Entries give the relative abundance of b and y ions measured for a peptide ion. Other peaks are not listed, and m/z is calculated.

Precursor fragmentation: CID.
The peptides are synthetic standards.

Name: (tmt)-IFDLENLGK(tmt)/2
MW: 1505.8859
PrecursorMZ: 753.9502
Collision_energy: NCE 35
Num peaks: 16
343.254 19 b1
376.276 8 y1
433.297 26 y2
490.323 11 b2
546.381 12 y3
605.350 100 b3
660.424 29 y4
718.434 12 b4
789.467 17 y5
847.476 21 b5
902.551 80 y6
961.519 16 b6
1017.578 17 y7
1074.603 14 b7
1131.625 5 b8
1164.646 34 y8

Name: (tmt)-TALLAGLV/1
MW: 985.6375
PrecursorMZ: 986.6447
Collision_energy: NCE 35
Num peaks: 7
402.255 27 b2
515.339 72 b3
585.397 1 y6
628.423 92 b4
699.460 92 b5
756.482 97 b6
869.566 100 b7

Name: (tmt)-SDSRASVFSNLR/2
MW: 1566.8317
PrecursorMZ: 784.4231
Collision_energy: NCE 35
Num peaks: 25
288.203 2 y2
317.202 2 b1
402.246 2 y3
432.229 21 b2
447.246 2 y8 2+
489.278 2 y4
519.261 1 b3
525.296 1 y9 2+
568.812 100 y10 2+
626.326 5 y11 2+
636.346 4 y5
640.825 7 b10 2+
675.362 4 b4
697.367 12 b11 2+
735.415 3 y6
746.399 5 b5
822.447 3 y7
893.484 10 y8
932.500 2 b7
1079.568 2 b8
1136.617 16 y10
1166.600 1 b9
1251.644 1 y11
1280.643 2 b10
1393.727 9 b11

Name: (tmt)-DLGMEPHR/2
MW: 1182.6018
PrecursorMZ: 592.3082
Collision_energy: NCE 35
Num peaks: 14
175.119 10 y1
345.197 22 b1
409.231 72 y3
458.281 8 b2
505.252 11 b7 2+
515.303 11 b3
538.273 5 y4
646.343 20 b4
669.314 4 y5
726.335 13 y6
775.386 100 b5
839.419 23 y7
872.439 5 b6
1009.497 25 b7

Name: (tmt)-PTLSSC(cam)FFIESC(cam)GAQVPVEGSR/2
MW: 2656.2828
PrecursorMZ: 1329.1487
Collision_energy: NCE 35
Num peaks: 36
428.271 5 b2
448.215 3 y4
541.355 14 b3
623.796 3 y12 2+
628.387 16 b4
644.336 92 y6
688.317 3 y13 2+
715.419 8 b5
743.405 24 y7
744.859 11 y14 2+
818.393 3 y15 2+
871.463 14 y8
875.449 19 b6
891.928 3 y16 2+
942.500 16 y9
999.522 32 y10
1015.459 3 y18 2+
1022.518 22 b7
1058.975 5 y19 2+
1115.517 14 y20 2+
1159.552 24 y11
1166.041 8 y21 2+
1169.586 57 b8
1246.584 100 y12
1282.670 65 b9
1375.627 57 y13
1411.713 49 b10
1488.711 32 y14
1498.745 19 b11
1635.780 27 y15
1658.776 5 b12
1715.797 8 b13
1782.848 24 y16
1786.834 16 b14
1914.893 41 b15
1942.879 11 y17

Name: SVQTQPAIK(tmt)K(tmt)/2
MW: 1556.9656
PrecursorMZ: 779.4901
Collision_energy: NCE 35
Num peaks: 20
315.166 5 b3
376.276 16 y1
416.214 6 b4
507.857 38 y5 2+
544.273 6 b5
571.887 7 y6 2+
591.856 5 b9 2+
622.411 22 y7 2+
641.325 2 b6
686.440 42 y8 2+
712.362 5 b7
733.534 22 y2
735.974 20 y9 2+
825.446 2 b8
846.618 5 y3
917.655 5 y4
1014.708 100 y5
1142.766 4 y6
1182.704 14 b9
1243.814 7 y7

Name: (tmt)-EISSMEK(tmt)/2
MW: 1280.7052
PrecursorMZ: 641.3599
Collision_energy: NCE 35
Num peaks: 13
359.213 94 b1
362.199 1 y4 2+
376.276 64 y1
472.297 50 b2
505.318 32 y2
559.329 38 b3
636.359 7 y3
646.361 9 b4
723.391 41 y4
777.401 20 b5
810.423 100 y5
906.444 58 b6
923.507 87 y6

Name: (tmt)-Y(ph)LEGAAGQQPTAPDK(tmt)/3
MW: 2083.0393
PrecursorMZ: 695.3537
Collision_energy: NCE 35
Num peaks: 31
294.681 3 y3 2+
330.200 4 y4 2+
376.276 33 y1
380.724 3 y5 2+
429.250 41 y6 2+
473.200 13 b1
491.303 8 y2
493.279 12 y7 2+
557.309 7 y8 2+
585.819 7 y9 2+
586.284 10 b2
588.355 100 y3
621.338 23 y10 2+
656.857 19 y11 2+
659.393 59 y4
715.327 7 b3
749.889 4 y13 2+
760.440 7 y5
772.348 6 b4
806.431 3 y14 2+
843.385 19 b5
857.493 50 y6
914.422 18 b6
971.444 6 b7
985.552 4 y7
1099.502 14 b8
1113.610 1 y8
1170.632 1 y9
1227.561 34 b9
1241.669 10 y10
1496.698 1 b12